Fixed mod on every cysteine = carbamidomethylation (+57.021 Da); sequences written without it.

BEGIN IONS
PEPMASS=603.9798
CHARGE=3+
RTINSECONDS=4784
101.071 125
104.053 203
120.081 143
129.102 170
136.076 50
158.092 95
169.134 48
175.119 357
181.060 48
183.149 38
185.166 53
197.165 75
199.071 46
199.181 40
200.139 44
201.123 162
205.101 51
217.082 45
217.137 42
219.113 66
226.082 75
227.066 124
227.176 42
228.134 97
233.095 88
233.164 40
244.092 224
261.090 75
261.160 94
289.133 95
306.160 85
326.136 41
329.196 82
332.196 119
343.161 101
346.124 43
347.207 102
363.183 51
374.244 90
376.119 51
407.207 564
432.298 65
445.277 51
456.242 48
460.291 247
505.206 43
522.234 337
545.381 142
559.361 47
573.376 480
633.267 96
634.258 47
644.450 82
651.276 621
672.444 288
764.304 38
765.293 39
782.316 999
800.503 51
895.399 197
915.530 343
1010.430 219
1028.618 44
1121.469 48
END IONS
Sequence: KAFLLVQDIMEDTMR (secure)
Mods: none | Calculated mass: 1808.9165 Da | Mass error: +0.6 ppm | Explained intensity: 87% | Taxon: Homo sapiens
Fragment annotation: 101.071: Imm-Q; 104.053: Imm-M; 120.081: Imm-F; 158.092: y_1-NH3; 175.119: y_1; 199.071: int DT-H2O; 199.181: int LL-CO; 200.139: b_2; 205.101: int TM-CO; 217.082: int DT; 219.113: int AF; 227.176: int LL; 228.134: int VQ; 233.095: int TM; 233.164: int FL-CO; 244.092: int QD; 261.090: int ME; 261.160: int FL; 289.133: y_2-NH3; 306.160: y_2; 329.196: b_3-H2O; 332.196: int AFL; 343.161: int VQD; 346.124: int EDT; 347.207: b_3; 374.244: int FLL; 376.119: int MED; 407.207: y_3; 432.298: a_4; 456.242: int LVQD; 460.291: b_4; 505.206: y_4-NH3; 522.234: y_4; 545.381: a_5; 573.376: b_5; 633.267: y_5-H2O; 644.450: a_6; 651.276: y_5; 672.444: b_6; 764.304: y_6-H2O; 765.293: y_6-NH3; 782.316: y_6; 800.503: b_7; 895.399: y_7; 915.530: b_8; 1010.430: y_8; 1028.618: b_9; 1121.469: y_9-NH3

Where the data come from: Sample source (organism): Homo sapiens. Supernatant proteins of IL-1beta-stimulated fibroblasts digested for bottom-up data-dependent LC-MS/MS on a Q Exactive Orbitrap; MaxQuant label-free quantification. The sample: material: cell culture supernatant; extract: secreted protein fraction; treatment: interleukin 1-beta; method: data-dependent LC-MS/MS, Q Exactive, label-free. The peptides result from digestion with trypsin. Spectra were acquired by HCD fragmentation.